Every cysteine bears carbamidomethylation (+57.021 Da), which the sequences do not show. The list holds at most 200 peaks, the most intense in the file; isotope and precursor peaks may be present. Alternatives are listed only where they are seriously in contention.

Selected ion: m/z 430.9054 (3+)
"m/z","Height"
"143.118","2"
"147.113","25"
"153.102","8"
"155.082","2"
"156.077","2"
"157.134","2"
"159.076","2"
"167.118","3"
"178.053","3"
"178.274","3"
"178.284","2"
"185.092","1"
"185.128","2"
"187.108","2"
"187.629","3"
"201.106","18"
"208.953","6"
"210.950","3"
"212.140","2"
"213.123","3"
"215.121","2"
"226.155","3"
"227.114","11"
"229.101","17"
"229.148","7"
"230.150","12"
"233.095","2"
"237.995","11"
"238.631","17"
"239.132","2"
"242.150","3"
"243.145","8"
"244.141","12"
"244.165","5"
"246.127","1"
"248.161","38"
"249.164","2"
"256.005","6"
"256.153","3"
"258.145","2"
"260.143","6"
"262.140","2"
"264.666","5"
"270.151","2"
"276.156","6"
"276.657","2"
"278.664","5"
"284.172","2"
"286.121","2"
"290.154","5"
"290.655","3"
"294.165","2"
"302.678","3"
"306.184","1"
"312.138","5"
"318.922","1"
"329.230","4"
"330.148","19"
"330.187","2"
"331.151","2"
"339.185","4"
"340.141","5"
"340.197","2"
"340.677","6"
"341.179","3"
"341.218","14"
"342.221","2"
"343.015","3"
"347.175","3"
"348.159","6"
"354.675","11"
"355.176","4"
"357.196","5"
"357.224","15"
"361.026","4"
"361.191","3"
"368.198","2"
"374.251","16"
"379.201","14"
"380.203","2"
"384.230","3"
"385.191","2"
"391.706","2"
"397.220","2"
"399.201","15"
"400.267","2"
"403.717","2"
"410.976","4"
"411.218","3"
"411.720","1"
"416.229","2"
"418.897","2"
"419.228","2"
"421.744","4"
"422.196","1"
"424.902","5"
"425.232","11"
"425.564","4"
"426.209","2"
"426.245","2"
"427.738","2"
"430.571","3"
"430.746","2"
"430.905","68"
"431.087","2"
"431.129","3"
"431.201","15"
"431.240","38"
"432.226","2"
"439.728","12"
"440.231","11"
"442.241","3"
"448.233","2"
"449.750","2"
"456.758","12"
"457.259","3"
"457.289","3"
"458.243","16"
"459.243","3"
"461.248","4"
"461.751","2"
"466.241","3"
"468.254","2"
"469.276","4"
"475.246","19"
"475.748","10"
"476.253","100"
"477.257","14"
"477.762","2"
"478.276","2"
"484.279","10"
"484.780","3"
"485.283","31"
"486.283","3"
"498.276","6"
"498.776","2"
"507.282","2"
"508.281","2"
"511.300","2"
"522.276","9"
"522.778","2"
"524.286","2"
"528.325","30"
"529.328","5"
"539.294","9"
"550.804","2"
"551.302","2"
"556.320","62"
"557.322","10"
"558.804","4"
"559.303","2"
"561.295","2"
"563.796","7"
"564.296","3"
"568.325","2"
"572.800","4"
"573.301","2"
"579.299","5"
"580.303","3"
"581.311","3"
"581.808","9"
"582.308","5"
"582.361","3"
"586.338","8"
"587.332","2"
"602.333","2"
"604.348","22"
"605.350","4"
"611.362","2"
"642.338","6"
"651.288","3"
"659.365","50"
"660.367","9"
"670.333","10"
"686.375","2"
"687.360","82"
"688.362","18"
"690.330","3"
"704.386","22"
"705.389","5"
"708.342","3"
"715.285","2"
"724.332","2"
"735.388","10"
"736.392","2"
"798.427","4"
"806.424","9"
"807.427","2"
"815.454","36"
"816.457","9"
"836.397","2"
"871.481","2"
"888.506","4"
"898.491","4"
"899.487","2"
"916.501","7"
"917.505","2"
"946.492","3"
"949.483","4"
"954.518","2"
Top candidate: SRIQAMKPMTK (prob. 0.99)
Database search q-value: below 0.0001
Stretches of unproven order: none
Labelled peaks: 476.253: y4; 687.360: b6; 430.905: prec+++; 556.320: b5; 659.365: a6; 248.161: y2; 815.454: b7; 485.283: b4; 528.325: a5; 147.113: y1; 604.348: y5; 330.148: int. PMT; 201.106: int. PM-CO; 688.362: b6 iso1; 238.631: y4++; 229.101: int. PM; 458.243: y4-H2O; 357.224: b3; 477.257: y4 iso1; 379.201: y3; 456.758: b8++; 244.141: b2; 230.150: y2-H2O; 227.114: b2-NH3; 425.232: prec-NH3+++; 557.322: b5 iso1; 735.388: y6; 670.333: b6-NH3; 806.424: y7; 660.367: a6 iso1; 522.276: b9++; 816.457: b7 iso1; 539.294: b5-NH3; 243.145: b4++; 586.338: y5-H2O; 563.796: b10-H2O++; 260.143: int. MK; 424.902: prec-H2O+++; 357.196: int. MKP; 278.664: b5++; 529.328: a5 iso1; 312.138: int. PMT-H2O; 425.564: prec-NH3+++ iso1; 605.350: y5 iso1; 329.230: a3; 572.800: b10++; 798.427: b7-NH3; 302.678: y5++; 457.259: b8++ iso1; 457.289: a4; 486.283: b4 iso1; 361.191: y3-H2O; 242.150: int. IQ; 226.155: int. KP; 459.243: y4-H2O iso1; 564.296: b10-H2O++ iso1; 270.151: b5-NH3++; 522.778: b9++ iso1; 368.198: y6++; 736.392: y6 iso1; 239.132: y4++ iso1; 807.427: y7 iso1; 403.717: y7++; 468.254: b4-NH3; 294.165: y5-NH3++; 573.301: b10++ iso1; 331.151: int. PMT iso1; 249.164: y2 iso1; 340.197: b3-NH3; 524.286: y9++; 233.095: int. MT; 602.333: y10++; 380.203: y3 iso1

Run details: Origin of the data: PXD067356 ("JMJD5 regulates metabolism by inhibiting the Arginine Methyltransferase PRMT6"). The study's record names Homo sapiens and Mus musculus. Sample conditions: genotype: JMJD5 catalytically dead mutant. The proteins underwent trypsin digestion. Recorded with HCD fragmentation (instrument: Orbitrap Fusion Lumos).